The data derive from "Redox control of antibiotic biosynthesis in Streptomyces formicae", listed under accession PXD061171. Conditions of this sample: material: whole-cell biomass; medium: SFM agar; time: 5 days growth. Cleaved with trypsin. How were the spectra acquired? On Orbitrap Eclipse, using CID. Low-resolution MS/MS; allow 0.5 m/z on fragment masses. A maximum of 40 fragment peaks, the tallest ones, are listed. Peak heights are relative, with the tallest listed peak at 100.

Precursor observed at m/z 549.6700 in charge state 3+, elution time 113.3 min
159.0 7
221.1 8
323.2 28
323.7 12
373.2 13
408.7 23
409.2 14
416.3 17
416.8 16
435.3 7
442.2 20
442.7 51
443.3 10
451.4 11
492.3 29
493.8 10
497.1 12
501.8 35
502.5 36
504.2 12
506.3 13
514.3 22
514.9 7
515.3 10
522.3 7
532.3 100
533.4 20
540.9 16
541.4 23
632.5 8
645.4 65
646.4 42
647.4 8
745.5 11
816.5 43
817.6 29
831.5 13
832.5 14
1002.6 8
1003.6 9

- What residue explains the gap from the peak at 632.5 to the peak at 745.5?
  The spacing comes out at 113.0. That corresponds to leucine or isoleucine (L/I), residue mass 113.1.

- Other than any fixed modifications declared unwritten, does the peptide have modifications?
  Yes, this peptide has a TMTpro tag on the N-terminus.

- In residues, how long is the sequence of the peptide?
  The peptide has 11 residues.

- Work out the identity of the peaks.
  - y3 +FLR, 435.3
- y5 +PL, 645.4
- y5++, 323.2
- y6 +W, 831.5
- y6++, 416.3
- b3 +[+304.2071]-LVD, 632.5
- b4 +L, 745.5
- b5 +A, 816.5
- b5++, 408.7
- b6 +W, 1002.6
- b6++, 501.8
- b7-H2O++, 541.4
- immonium W, 159.0
- b5 isotope, 817.6

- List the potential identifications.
  1. [+304.2071]-LVDLAWPLFLR | 95%